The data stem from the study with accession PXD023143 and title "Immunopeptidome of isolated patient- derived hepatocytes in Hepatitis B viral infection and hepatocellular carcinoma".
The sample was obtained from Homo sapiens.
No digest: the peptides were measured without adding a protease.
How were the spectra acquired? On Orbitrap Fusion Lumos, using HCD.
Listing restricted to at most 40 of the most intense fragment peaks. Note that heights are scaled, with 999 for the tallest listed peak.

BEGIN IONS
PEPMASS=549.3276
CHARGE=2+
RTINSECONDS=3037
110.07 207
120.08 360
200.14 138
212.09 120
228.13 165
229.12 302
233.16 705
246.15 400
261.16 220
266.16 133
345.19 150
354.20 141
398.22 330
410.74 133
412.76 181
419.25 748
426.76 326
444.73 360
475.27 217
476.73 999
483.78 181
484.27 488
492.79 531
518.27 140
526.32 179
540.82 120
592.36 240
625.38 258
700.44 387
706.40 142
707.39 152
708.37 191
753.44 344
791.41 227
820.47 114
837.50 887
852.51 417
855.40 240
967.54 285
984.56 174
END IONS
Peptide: IFHKVQVNL - 99%
Modified residues: none | Chemical formula: C52H84N14O12 | Mass error: +1.2 ppm | Bond coverage: 8 of 8 | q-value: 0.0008 | From protein: Death-associated protein kinase 1 (DAPK1, P53355) | Organism: Homo sapiens | Precursor neutral mass: 1096.641 Da | Residues whose order the peaks leave open: none
Ion assignments:
- y7, 837.50
- y7++, 419.25
- a2, 233.16
- y8++, 492.79
- y8-NH3++, 484.27
- b7, 852.51
- y2, 246.15
- y6, 700.44
- imm F, 120.08
- b6, 753.44
- b3, 398.22
- b7++, 426.76
- y2-NH3, 229.12
- y8-NH3, 967.54
- b5, 625.38
- b2, 261.16
- b8-NH3++, 475.27
- imm H, 110.07
- b8++, 483.78
- b4, 526.32
- y8, 984.56
- y2-H2O, 228.13
- y7-NH3++, 410.74
- int. HK, 266.16
- prec-NH3++, 540.82
- y7-NH3, 820.47